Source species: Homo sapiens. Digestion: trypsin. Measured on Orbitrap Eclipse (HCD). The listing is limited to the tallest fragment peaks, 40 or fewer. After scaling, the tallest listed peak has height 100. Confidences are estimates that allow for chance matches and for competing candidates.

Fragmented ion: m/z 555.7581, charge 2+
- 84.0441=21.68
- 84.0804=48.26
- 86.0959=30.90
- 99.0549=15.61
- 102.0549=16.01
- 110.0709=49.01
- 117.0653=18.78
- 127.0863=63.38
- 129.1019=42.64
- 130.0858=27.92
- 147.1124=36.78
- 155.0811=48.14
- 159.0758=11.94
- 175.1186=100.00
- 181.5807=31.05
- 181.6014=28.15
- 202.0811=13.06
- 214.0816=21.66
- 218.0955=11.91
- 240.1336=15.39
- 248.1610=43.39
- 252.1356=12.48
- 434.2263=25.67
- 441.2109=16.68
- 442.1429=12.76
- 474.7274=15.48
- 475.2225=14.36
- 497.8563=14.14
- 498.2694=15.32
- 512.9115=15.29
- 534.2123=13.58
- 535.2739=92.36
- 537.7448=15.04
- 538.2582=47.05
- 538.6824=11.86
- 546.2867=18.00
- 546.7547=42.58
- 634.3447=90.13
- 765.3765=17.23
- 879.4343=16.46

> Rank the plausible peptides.
1) GSSNMVTGETK (prob. 99%)

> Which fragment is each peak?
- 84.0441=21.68 imm(E-H2O)
- 84.0804=48.26 imm(K-NH3)
- 86.0959=30.90 n/a
- 99.0549=15.61 n/a
- 102.0549=16.01 imm(E)
- 110.0709=49.01 n/a
- 117.0653=18.78 a2
- 127.0863=63.38 n/a
- 129.1019=42.64 y1-H2O
- 130.0858=27.92 y1-NH3
- 147.1124=36.78 y1
- 155.0811=48.14 n/a
- 159.0758=11.94 n/a
- 175.1186=100.00 n/a
- 181.5807=31.05 n/a
- 181.6014=28.15 n/a
- 202.0811=13.06 n/a
- 214.0816=21.66 b3-H2O
- 218.0955=11.91 n/a
- 240.1336=15.39 n/a
- 248.1610=43.39 y2
- 252.1356=12.48 n/a
- 434.2263=25.67 y4
- 441.2109=16.68 n/a
- 442.1429=12.76 n/a
- 474.7274=15.48 y9-H2O²⁺
- 475.2225=14.36 y9-NH3²⁺
- 497.8563=14.14 n/a
- 498.2694=15.32 n/a
- 512.9115=15.29 n/a
- 534.2123=13.58 n/a
- 535.2739=92.36 y5
- 537.7448=15.04 n/a
- 538.2582=47.05 n/a
- 538.6824=11.86 n/a
- 546.2867=18.00 n/a
- 546.7547=42.58 precursor-H2O²⁺
- 634.3447=90.13 y6
- 765.3765=17.23 y7
- 879.4343=16.46 y8

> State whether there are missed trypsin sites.
There are none.

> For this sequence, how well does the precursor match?
The mass error is -0.6 ppm, as the calculated m/z is 555.7584.